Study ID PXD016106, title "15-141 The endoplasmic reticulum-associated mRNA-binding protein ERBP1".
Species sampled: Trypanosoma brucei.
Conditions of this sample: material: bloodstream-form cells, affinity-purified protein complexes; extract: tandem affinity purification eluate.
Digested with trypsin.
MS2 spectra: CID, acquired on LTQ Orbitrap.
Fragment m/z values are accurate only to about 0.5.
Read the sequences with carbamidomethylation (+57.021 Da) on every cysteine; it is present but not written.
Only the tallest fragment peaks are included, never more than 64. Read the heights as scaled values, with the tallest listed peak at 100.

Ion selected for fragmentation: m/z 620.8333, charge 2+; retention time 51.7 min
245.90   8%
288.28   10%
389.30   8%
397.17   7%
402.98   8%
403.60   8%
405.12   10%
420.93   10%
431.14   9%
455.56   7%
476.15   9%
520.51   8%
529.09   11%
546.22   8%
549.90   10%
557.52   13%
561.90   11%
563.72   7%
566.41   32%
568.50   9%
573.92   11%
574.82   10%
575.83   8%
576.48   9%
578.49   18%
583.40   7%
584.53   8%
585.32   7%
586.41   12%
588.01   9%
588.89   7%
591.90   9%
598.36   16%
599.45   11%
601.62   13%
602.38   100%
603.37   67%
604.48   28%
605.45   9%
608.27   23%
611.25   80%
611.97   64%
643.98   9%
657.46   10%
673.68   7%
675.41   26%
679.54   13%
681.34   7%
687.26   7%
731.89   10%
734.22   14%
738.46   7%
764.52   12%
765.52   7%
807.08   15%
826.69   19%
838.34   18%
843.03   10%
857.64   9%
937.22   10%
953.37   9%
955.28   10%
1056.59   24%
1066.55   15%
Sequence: AITEFLYDLR (firm, 99%)
Explained intensity: 26%; Cleavages seen: 7 of 9; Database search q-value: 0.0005; Source protein: Dynein heavy chain, putative (Tb03.27F10.490, Q57WX6); Location: 4223-4232; Organism: Trypanosoma brucei; Observed mass: 1239.652 Da; Order not fixed by the main ion series: A1-I2, T3-E4
Peak annotations:
y2: 288.28
b4-H2O: 397.17
y8^2: 529.09
y4: 566.41
p-H2O^2: 611.97
b6-H2O: 657.46
b6: 675.41
y5: 679.54
y6: 826.69
b7: 838.34
b8: 953.37
y8: 1056.59
b9: 1066.55